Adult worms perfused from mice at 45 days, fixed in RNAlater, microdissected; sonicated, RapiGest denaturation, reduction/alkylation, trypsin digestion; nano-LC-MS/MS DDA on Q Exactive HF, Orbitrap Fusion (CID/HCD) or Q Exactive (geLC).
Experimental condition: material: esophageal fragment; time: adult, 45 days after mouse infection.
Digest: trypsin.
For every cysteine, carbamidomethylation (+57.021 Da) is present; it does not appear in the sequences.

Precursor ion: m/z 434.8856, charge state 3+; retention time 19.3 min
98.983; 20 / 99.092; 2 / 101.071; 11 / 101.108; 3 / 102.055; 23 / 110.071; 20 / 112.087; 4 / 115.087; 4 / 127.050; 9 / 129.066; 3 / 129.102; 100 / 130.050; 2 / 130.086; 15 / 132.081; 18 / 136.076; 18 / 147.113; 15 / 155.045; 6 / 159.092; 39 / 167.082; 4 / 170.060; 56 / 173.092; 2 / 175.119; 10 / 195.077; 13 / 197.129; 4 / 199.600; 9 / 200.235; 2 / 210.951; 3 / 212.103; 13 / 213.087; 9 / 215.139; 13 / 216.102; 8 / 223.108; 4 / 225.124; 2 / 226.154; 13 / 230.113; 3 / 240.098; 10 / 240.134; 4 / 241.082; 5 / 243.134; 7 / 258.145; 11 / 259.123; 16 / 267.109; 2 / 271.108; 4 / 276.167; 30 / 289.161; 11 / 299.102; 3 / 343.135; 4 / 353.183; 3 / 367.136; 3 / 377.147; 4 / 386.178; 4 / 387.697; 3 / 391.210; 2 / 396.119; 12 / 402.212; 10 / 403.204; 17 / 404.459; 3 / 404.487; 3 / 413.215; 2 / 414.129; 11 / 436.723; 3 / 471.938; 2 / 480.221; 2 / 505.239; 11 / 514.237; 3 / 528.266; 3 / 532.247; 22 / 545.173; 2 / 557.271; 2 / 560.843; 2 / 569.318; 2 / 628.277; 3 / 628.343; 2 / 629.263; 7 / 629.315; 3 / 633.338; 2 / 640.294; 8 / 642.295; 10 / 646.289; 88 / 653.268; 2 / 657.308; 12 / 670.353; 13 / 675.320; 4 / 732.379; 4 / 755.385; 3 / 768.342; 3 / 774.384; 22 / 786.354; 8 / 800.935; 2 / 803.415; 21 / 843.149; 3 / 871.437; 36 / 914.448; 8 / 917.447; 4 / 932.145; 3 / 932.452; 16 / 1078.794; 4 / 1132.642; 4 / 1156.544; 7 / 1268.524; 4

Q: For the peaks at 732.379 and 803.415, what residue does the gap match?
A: They sit 71.036 apart, and that matches alanine (A) (residue mass 71.037).

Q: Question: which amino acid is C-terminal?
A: It is lysine (K).

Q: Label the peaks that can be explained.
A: 147.11: y1 +K; 413.22: y3 +HE; 569.32: y4 +R; 732.38: y5 +Y; 803.42: y6 +A; 402.21: y6^2+; 932.45: y7 +E; 1156.54: b9; 129.10: y1-H2O; 130.09: y1-NH3; 258.15: y2-H2O; 914.45: y7-H2O; 240.10: b2-H2O; 241.08: b2-NH3; 353.18: b3-H2O; 436.72: b7-H2O^2+; 505.24: b8-H2O^2+; 101.07: a1; 230.11: a2; 101.11: imm(K); 102.06: imm(E); 110.07: imm(H); 112.09: imm(R-NH3); 136.08: imm(Y)

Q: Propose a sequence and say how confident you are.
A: QELEAYRHEK (confidence 99%)
Apparently also in the isolation window: WEDPKNENGGR (3+), giving 175.12: y1; 289.16: y3; 403.20: y4; 532.25: y5; 646.29: y6; 774.38: y7; 871.44: y8